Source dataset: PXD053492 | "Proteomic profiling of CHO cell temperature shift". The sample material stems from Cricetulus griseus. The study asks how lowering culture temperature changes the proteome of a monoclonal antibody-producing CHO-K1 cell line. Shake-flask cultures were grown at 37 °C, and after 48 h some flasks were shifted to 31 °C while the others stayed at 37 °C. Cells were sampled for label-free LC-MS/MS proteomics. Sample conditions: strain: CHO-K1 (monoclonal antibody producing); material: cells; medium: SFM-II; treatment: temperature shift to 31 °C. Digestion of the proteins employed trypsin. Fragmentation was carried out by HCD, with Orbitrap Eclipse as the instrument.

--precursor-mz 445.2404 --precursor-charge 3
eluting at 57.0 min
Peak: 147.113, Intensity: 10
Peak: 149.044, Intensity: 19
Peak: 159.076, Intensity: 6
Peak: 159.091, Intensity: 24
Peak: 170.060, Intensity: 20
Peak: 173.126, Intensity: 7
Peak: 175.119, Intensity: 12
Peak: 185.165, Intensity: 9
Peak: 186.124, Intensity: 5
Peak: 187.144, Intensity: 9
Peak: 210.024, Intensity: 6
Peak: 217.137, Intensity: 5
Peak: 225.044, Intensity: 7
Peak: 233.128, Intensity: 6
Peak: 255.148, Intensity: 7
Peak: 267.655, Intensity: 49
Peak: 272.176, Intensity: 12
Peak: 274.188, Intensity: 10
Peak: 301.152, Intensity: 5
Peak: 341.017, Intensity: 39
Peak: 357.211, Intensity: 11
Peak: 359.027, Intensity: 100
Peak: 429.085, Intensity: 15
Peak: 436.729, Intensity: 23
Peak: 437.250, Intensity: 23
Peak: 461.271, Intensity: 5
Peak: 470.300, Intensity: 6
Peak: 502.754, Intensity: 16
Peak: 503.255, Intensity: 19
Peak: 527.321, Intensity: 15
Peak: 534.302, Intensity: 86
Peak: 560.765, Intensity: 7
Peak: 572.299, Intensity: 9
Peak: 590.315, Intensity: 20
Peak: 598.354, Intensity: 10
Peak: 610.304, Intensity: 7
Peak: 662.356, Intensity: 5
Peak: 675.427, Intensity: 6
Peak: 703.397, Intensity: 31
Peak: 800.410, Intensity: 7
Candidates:
1. KDILGASDPYVR (secure)
PTMs: none | Share of listed intensity explained: 33% | Bonds covered: 8 of 11 | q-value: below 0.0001 | Measured neutral mass: 1332.699 Da
Peaks accounted for: 175.119 = y1, 267.655 = y4^2+, 274.188 = y2, 357.211 = b3, 437.250 = y3, 470.300 = b4, 527.321 = b5, 534.302 = y4, 598.354 = b6, 800.410 = b8